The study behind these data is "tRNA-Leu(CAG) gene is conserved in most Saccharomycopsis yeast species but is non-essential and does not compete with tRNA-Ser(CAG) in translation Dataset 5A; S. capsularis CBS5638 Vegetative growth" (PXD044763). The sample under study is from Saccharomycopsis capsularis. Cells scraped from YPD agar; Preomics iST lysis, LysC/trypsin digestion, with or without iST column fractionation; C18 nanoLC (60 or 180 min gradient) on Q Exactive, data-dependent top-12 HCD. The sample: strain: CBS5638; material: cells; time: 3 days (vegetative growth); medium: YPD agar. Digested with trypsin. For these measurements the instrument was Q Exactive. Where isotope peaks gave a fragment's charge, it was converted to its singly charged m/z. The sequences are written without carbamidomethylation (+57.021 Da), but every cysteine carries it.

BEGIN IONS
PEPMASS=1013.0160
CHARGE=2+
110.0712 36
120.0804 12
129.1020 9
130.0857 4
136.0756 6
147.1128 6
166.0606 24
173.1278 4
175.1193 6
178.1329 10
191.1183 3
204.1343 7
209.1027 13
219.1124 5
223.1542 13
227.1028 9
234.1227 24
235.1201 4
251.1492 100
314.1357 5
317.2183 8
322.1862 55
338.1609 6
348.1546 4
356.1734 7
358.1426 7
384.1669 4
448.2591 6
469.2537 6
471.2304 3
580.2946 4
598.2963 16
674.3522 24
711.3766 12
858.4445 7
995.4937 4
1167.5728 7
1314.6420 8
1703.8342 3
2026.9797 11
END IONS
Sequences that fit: unknown
Observed mass: 2024.017 Da